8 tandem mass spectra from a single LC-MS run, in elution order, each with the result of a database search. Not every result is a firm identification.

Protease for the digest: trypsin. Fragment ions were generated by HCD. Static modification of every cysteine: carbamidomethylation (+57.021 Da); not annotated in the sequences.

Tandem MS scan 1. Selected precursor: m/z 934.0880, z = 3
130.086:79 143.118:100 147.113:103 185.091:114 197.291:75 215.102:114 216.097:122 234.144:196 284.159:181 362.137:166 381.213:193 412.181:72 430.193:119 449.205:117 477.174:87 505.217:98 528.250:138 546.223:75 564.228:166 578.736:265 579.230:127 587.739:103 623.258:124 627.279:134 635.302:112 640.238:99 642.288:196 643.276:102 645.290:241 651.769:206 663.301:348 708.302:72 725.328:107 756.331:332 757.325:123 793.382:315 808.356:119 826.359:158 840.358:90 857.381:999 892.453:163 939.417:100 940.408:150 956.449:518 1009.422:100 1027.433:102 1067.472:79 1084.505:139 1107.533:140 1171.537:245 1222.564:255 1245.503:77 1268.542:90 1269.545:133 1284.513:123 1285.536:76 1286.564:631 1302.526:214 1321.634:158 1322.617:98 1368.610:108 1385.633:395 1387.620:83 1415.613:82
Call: TTVMDVYNSM(diox)AGIVDSQVTNNM(ox)FSK [uncertain] or TTVM(diox)DVYNSMAGIVDSQVTNNM(ox)FSK [outside chance]
These differ only in where the modification sits.
Assigned peaks (best match):
130.086 79 y1-NH3+
143.118 100 unassigned
147.113 103 y1+
185.091 114 b2-H2O+
197.291 75 unassigned
215.102 114 int DV
216.097 122 int SQ
234.144 196 y2+
284.159 181 b3-H2O+
362.137 166 unassigned
381.213 193 y3+
412.181 72 unassigned
430.193 119 int VDSQ
449.205 117 unassigned
477.174 87 int TNNM(ox)
505.217 98 unassigned
528.250 138 y4+
546.223 75 unassigned
564.228 166 unassigned
578.736 265 unassigned
579.230 127 unassigned
587.739 103 unassigned
623.258 124 unassigned
627.279 134 unassigned
635.302 112 unassigned
640.238 99 unassigned
642.288 196 y5+
643.276 102 unassigned
645.290 241 unassigned
651.769 206 unassigned
663.301 348 unassigned
708.302 72 unassigned
725.328 107 unassigned
756.331 332 y6+
757.325 123 unassigned
793.382 315 y7-CH4SO+
808.356 119 unassigned
826.359 158 unassigned
840.358 90 y7-NH3+
857.381 999 y7+
892.453 163 y8-CH4SO+
939.417 100 y8-NH3+
940.408 150 unassigned
956.449 518 y8+
1009.422 100 unassigned
1027.433 102 unassigned
1067.472 79 y9-NH3+
1084.505 139 y9+
1107.533 140 y10-CH4SO+
1171.537 245 y10+
1222.564 255 y11-CH4SO+
1245.503 77 b11+
1268.542 90 y11-H2O+
1269.545 133 y11-NH3+
1284.513 123 b12-H2O+
1285.536 76 unassigned
1286.564 631 y11+
1302.526 214 b12+
1321.634 158 y12-CH4SO+
1322.617 98 unassigned
1368.610 108 y12-NH3+
1385.633 395 y12+
1387.620 83 a13+
1415.613 82 b13+

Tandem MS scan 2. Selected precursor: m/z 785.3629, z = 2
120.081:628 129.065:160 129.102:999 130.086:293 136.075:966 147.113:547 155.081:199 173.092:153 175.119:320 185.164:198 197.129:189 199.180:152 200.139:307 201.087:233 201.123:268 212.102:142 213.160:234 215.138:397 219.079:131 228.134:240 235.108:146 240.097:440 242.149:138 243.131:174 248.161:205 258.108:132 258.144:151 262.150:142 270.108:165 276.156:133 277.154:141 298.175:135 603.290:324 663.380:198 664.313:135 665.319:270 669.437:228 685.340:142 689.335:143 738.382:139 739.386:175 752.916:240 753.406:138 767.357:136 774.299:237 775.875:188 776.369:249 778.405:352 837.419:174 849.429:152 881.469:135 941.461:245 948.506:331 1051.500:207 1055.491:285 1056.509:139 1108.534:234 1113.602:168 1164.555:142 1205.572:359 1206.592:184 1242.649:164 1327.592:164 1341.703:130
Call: QQ(deam)EQNYLM(ox)ELEK [uncertain] or Q(deam)QEQNYLM(ox)ELEK [uncertain]
Assigned peaks (best match):
120.081 628 unassigned
129.065 160 unassigned
129.102 999 y1-H2O+
130.086 293 y1-NH3+
136.075 966 Imm-Y
147.113 547 y1+
155.081 199 unassigned
173.092 153 unassigned
175.119 320 unassigned
185.164 198 unassigned
197.129 189 unassigned
199.180 152 unassigned
200.139 307 unassigned
201.087 233 unassigned
201.123 268 unassigned
212.102 142 unassigned
213.160 234 unassigned
215.138 397 unassigned
219.079 131 unassigned
228.134 240 unassigned
235.108 146 unassigned
240.097 440 b2-H2O+
242.149 138 unassigned
243.131 174 unassigned
248.161 205 unassigned
258.108 132 b2+
258.144 151 y2-H2O+
262.150 142 unassigned
270.108 165 unassigned
276.156 133 y2+
277.154 141 unassigned
298.175 135 unassigned
603.290 324 unassigned
663.380 198 unassigned
664.313 135 unassigned
665.319 270 y5+
669.437 228 unassigned
685.340 142 unassigned
689.335 143 unassigned
738.382 139 unassigned
739.386 175 unassigned
752.916 240 unassigned
753.406 138 unassigned
767.357 136 unassigned
774.299 237 b6-H2O+
775.875 188 unassigned
776.369 249 unassigned
778.405 352 y6+
837.419 174 unassigned
849.429 152 unassigned
881.469 135 unassigned
941.461 245 y7+
948.506 331 unassigned
1051.500 207 unassigned
1055.491 285 y8+
1056.509 139 unassigned
1108.534 234 unassigned
1113.602 168 unassigned
1164.555 142 unassigned
1205.572 359 unassigned
1206.592 184 unassigned
1242.649 164 unassigned
1327.592 164 unassigned
1341.703 130 unassigned

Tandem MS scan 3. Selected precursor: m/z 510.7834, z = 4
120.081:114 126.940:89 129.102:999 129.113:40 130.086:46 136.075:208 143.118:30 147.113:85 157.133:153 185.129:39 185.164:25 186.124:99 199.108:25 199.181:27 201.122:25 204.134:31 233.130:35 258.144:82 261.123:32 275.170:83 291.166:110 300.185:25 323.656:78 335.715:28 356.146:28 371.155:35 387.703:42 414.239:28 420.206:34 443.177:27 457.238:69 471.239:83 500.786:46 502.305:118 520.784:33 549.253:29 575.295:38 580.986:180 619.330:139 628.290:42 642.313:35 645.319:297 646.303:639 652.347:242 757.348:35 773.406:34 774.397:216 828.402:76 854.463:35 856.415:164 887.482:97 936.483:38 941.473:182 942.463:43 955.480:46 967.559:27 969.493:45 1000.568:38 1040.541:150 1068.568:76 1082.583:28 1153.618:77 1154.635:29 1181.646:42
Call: no confident match

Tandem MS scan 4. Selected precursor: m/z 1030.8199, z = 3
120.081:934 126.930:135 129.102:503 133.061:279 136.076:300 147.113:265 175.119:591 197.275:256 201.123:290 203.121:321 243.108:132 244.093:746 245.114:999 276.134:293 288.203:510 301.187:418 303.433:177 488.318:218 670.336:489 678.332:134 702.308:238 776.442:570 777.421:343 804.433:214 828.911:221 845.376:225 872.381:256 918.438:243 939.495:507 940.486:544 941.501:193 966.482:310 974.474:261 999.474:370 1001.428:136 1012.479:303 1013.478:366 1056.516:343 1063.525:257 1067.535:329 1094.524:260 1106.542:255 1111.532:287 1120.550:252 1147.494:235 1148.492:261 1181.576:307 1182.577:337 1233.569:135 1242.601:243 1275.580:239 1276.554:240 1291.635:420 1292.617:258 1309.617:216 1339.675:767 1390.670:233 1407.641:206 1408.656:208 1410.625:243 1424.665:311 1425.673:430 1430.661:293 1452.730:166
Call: PTTNQQSDEFQQFLDQNQYSSNSILR isolated at M+2 [favoured] or PTTNQQSDEFQQFLDQN(deam)QYSSNSILR isolated at M+1 [outside chance] or PTTNQQSDEFQQFLDQNQYSSN(deam)SILR isolated at M+1 [outside chance]
A deamidated peptide is hard to tell from a heavier isotope of the unmodified one.
Assigned peaks (best match):
120.081 934 Imm-F
126.930 135 unassigned
129.102 503 unassigned
133.061 279 unassigned
136.076 300 Imm-Y
147.113 265 unassigned
175.119 591 y1+
197.275 256 unassigned
201.123 290 unassigned
203.121 321 unassigned
243.108 132 unassigned
244.093 746 unassigned
245.114 999 unassigned
276.134 293 unassigned
288.203 510 y2+
301.187 418 unassigned
303.433 177 unassigned
488.318 218 y4+
670.336 489 unassigned
678.332 134 unassigned
702.308 238 unassigned
776.442 570 unassigned
777.421 343 unassigned
804.433 214 unassigned
828.911 221 unassigned
845.376 225 unassigned
872.381 256 b8+
918.438 243 unassigned
939.495 507 y8+
940.486 544 unassigned
941.501 193 unassigned
966.482 310 unassigned
974.474 261 unassigned
999.474 370 unassigned
1001.428 136 b9+
1012.479 303 unassigned
1013.478 366 unassigned
1056.516 343 unassigned
1063.525 257 unassigned
1067.535 329 y9+
1094.524 260 unassigned
1106.542 255 unassigned
1111.532 287 unassigned
1120.550 252 unassigned
1147.494 235 unassigned
1148.492 261 b10+
1181.576 307 y10+
1182.577 337 y10+ isotope
1233.569 135 unassigned
1242.601 243 unassigned
1275.580 239 unassigned
1276.554 240 b11+
1291.635 420 y11-H2O+
1292.617 258 y11-NH3+
1309.617 216 unassigned
1339.675 767 unassigned
1390.670 233 unassigned
1407.641 206 y12-NH3+
1408.656 208 unassigned
1410.625 243 unassigned
1424.665 311 y12+
1425.673 430 y12+ isotope
1430.661 293 unassigned
1452.730 166 unassigned

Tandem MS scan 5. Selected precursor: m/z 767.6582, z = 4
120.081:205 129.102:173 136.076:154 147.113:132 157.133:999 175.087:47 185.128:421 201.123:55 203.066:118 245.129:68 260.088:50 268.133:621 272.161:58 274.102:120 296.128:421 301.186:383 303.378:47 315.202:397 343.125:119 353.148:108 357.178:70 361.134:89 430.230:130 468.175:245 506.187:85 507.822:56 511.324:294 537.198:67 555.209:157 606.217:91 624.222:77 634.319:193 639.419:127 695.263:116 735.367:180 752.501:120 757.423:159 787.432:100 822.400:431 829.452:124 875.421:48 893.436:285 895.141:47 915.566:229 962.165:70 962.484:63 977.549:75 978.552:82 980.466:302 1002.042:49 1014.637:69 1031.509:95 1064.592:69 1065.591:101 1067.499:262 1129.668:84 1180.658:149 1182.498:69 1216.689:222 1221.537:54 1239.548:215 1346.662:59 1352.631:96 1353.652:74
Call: ALSDASYPFIKDIDW(ox)LSDVYLKPLPGK [favoured]
Assigned peaks:
120.081 205 Imm-F
129.102 173 y1-H2O+
136.076 154 Imm-Y
147.113 132 y1+
157.133 999 a2+
175.087 47 unassigned
185.128 421 b2+
201.123 55 unassigned
203.066 118 unassigned
245.129 68 unassigned
260.088 50 unassigned
268.133 621 unassigned
272.161 58 b3+
274.102 120 int SDA
296.128 421 unassigned
301.186 383 y3+
303.378 47 unassigned
315.202 397 unassigned
343.125 119 unassigned
353.148 108 unassigned
357.178 70 unassigned
361.134 89 int SDAS
430.230 130 unassigned
468.175 245 unassigned
506.187 85 unassigned
507.822 56 y9++
511.324 294 y5+
537.198 67 unassigned
555.209 157 unassigned
606.217 91 unassigned
624.222 77 unassigned
634.319 193 unassigned
639.419 127 y6+
695.263 116 unassigned
735.367 180 unassigned
752.501 120 y7+
757.423 159 y13-H2O++
787.432 100 y20+++
822.400 431 unassigned
829.452 124 unassigned
875.421 48 unassigned
893.436 285 unassigned
895.141 47 unassigned
915.566 229 y8+
962.165 70 unassigned
962.484 63 unassigned
977.549 75 unassigned
978.552 82 unassigned
980.466 302 unassigned
1002.042 49 y17++
1014.637 69 y9+
1031.509 95 unassigned
1064.592 69 unassigned
1065.591 101 unassigned
1067.499 262 unassigned
1129.668 84 y10+
1180.658 149 y20++
1182.498 69 unassigned
1216.689 222 y11+
1221.537 54 unassigned
1239.548 215 unassigned
1346.662 59 unassigned
1352.631 96 unassigned
1353.652 74 unassigned

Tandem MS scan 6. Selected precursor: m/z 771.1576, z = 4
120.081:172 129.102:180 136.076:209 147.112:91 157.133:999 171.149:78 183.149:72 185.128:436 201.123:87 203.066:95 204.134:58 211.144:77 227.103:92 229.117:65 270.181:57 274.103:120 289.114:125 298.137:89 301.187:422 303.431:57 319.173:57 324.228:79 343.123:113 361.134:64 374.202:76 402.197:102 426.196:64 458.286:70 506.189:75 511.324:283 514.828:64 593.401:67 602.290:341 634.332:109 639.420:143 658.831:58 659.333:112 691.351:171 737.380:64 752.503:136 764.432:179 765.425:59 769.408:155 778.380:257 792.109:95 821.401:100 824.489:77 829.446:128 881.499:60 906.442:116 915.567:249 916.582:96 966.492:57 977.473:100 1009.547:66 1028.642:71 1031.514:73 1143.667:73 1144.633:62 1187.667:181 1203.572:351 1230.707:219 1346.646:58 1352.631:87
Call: ALSDASYPFIKDIDW(ox)LSDIYLKPLPGK [uncertain] or ALSDASYP(ox)FIKDIDWLSDIYLKPLPGK [outside chance]
These differ only in where the modification sits.
Assigned peaks (best match):
120.081 172 Imm-F
129.102 180 y1-H2O+
136.076 209 Imm-Y
147.112 91 y1+
157.133 999 a2+
171.149 78 unassigned
183.149 72 int PL-CO
185.128 436 b2+
201.123 87 int LS
203.066 95 int SD
204.134 58 y2+
211.144 77 int PL
227.103 92 unassigned
229.117 65 int DI
270.181 57 unassigned
274.103 120 int SDA
289.114 125 unassigned
298.137 89 unassigned
301.187 422 y3+
303.431 57 unassigned
319.173 57 unassigned
324.228 79 unassigned
343.123 113 unassigned
361.134 64 int SDAS
374.202 76 unassigned
402.197 102 unassigned
426.196 64 unassigned
458.286 70 y8++
506.189 75 unassigned
511.324 283 y5+
514.828 64 y9++
593.401 67 unassigned
602.290 341 unassigned
634.332 109 unassigned
639.420 143 y6+
658.831 58 unassigned
659.333 112 unassigned
691.351 171 unassigned
737.380 64 unassigned
752.503 136 y7+
764.432 179 y13-H2O++
765.425 59 unassigned
769.408 155 unassigned
778.380 257 unassigned
792.109 95 y20+++
821.401 100 unassigned
824.489 77 unassigned
829.446 128 unassigned
881.499 60 unassigned
906.442 116 unassigned
915.567 249 y8+
916.582 96 unassigned
966.492 57 y25+++
977.473 100 unassigned
1009.547 66 unassigned
1028.642 71 y9+
1031.514 73 unassigned
1143.667 73 y10+
1144.633 62 unassigned
1187.667 181 y20++
1203.572 351 unassigned
1230.707 219 y11+
1346.646 58 unassigned
1352.631 87 unassigned

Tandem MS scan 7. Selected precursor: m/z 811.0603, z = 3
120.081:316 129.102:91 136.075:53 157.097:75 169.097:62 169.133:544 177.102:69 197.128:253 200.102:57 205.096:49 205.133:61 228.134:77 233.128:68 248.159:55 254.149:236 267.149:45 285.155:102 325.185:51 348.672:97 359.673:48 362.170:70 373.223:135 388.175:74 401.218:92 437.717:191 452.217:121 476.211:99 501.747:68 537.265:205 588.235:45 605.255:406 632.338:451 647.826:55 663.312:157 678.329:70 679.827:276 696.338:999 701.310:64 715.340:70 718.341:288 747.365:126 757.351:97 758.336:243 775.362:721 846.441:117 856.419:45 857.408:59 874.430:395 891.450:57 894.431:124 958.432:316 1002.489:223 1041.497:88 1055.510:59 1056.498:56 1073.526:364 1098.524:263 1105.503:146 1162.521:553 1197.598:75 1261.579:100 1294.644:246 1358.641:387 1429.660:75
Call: AFE(me)NELGVQAPVGFFDPFGM(ox)TK [uncertain]
Assigned peaks:
120.081 316 Imm-F
129.102 91 y1-H2O+
136.075 53 unassigned
157.097 75 int GV
169.097 62 int AP
169.133 544 int PV-CO
177.102 69 int GF-CO
197.128 253 int PV
200.102 57 int QA
205.096 49 int GF
205.133 61 unassigned
228.134 77 int VQ
233.128 68 unassigned
248.159 55 y2+
254.149 236 int PVG
267.149 45 unassigned
285.155 102 int GVQ
325.185 51 int APVG
348.672 97 y6++
359.673 48 unassigned
362.170 70 b3+
373.223 135 unassigned
388.175 74 unassigned
401.218 92 int PVGF
437.717 191 unassigned
452.217 121 y4+
476.211 99 b4+
501.747 68 unassigned
537.265 205 unassigned
588.235 45 b5-NH3+
605.255 406 b5+
632.338 451 y6-CH4SO+
647.826 55 y12-CH4SO++
663.312 157 int PVGFFD
678.329 70 y6-H2O+
679.827 276 y12++
696.338 999 y6+
701.310 64 b6-NH3+
715.340 70 y13++
718.341 288 b6+
747.365 126 a7+
757.351 97 b7-H2O+
758.336 243 b7-NH3+
775.362 721 b7+
846.441 117 unassigned
856.419 45 b8-H2O+
857.408 59 y16++
874.430 395 b8+
891.450 57 unassigned
894.431 124 y8-CH4SO+
958.432 316 y8+
1002.489 223 b9+
1041.497 88 y9-CH4SO+
1055.510 59 b10-H2O+
1056.498 56 b10-NH3+
1073.526 364 b10+
1098.524 263 y20-NH3++
1105.503 146 y9+
1162.521 553 y10+
1197.598 75 y11-CH4SO+
1261.579 100 y11+
1294.644 246 y12-CH4SO+
1358.641 387 y12+
1429.660 75 y13+

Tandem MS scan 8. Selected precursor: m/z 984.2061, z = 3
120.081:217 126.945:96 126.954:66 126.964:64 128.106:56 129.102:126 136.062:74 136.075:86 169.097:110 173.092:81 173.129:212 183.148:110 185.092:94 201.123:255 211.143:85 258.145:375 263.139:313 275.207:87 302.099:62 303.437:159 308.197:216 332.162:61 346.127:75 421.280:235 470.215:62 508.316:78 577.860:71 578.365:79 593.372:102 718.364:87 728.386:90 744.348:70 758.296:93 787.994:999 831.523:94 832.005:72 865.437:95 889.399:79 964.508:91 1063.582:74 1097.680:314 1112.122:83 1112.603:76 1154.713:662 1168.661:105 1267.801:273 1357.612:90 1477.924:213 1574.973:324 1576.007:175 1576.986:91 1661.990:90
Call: VTN(deam)GELIDWCVSPPIIGPLTGLIVEKK isolated at M+1 [probable]
Molecular formula: C135H221N31O40S
Bonds covered: 9 of 26
Assigned peaks:
120.081 217 unassigned
126.945 96 unassigned
126.954 66 unassigned
126.964 64 unassigned
128.106 56 unassigned
129.102 126 y1-H2O+
136.062 74 unassigned
136.075 86 unassigned
169.097 110 unassigned
173.092 81 unassigned
173.129 212 a2+
183.148 110 int PI-CO
185.092 94 int SP
201.123 255 b2+
211.143 85 int PI
258.145 375 int EK
263.139 313 unassigned
275.207 87 y2+
302.099 62 int N(deam)GE
303.437 159 unassigned
308.197 216 int PPI
332.162 61 unassigned
346.127 75 unassigned
421.280 235 int PPII
470.215 62 unassigned
508.316 78 unassigned
577.860 71 y11++
578.365 79 y11++ isotope
593.372 102 unassigned
718.364 87 unassigned
728.386 90 b7+
744.348 70 unassigned
758.296 93 unassigned
787.994 999 y15++
831.523 94 y16++
832.005 72 unassigned
865.437 95 unassigned
889.399 79 unassigned
964.508 91 unassigned
1063.582 74 unassigned
1097.680 314 y10+
1112.122 83 unassigned
1112.603 76 unassigned
1154.713 662 y11+
1168.661 105 unassigned
1267.801 273 y12+
1357.612 90 b12-H2O+
1477.924 213 y14+
1574.973 324 y15+
1576.007 175 unassigned
1576.986 91 unassigned
1661.990 90 y16+